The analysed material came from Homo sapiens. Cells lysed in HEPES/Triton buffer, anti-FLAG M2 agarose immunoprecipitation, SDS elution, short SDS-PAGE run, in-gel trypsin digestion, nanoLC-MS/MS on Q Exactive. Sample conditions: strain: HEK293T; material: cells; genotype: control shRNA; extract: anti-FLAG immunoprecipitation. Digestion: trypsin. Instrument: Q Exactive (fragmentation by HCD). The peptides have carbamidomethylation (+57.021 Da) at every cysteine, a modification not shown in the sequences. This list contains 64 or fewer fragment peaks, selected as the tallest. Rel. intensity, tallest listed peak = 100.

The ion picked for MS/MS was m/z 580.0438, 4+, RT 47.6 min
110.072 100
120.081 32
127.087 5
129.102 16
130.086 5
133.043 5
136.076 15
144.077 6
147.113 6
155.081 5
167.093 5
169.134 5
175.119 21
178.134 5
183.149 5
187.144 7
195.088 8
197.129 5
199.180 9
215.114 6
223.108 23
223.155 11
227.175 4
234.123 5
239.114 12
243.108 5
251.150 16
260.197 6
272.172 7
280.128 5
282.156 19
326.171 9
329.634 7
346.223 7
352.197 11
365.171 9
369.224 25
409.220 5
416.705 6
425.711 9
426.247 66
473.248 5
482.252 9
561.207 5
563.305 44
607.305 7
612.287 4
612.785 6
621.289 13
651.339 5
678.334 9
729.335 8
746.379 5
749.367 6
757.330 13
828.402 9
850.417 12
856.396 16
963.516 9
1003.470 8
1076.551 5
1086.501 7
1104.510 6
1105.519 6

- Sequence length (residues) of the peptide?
  The peptide is 20 residues long.

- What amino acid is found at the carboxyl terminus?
  Arginine, symbol R.

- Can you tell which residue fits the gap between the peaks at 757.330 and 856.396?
  Gap 99.066: valine (V), residue mass 99.068.

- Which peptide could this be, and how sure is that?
  CEDRPVVFTHLLTADHGPPR
Chance of being right: 0.99

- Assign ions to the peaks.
  175.119 (y1); 272.172 (y2); 369.224 (y3); 426.247 (y4); 563.305 (y5); 282.156 (y5 2+); 678.334 (y6); 749.367 (y7); 850.417 (y8); 425.711 (y8 2+); 482.252 (y9 2+); 561.207 (b4); 329.634 (b5 2+); 757.330 (b6); 856.396 (b7); 1003.470 (b8); 1104.510 (b9); 621.289 (b10 2+); 352.197 (y3-NH3); 409.220 (y4-NH3); 416.705 (y8-H2O 2+); 473.248 (y9-H2O 2+); 1086.501 (b9-H2O); 612.287 (b10-H2O 2+); 133.043 (a1); 729.335 (a6); 828.402 (a7); 127.087 (int. GP-CO); 155.081 (int. GP); 167.093 (int. HG-CO); 169.134 (int. PV-CO); 195.088 (int. HG); 197.129 (int. PV); 199.180 (int. LL-CO); 223.155 (int. HL-CO); 227.175 (int. LL); 239.114 (int. TH); 251.150 (int. HL); 110.072 (imm(H)); 120.081 (imm(F)); 612.785 (b10-H2O 2+ M+1); 1105.519 (b9 M+1)

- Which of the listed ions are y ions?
  y1, y2, y3, y4, y5, y6, y7, y8 and y9.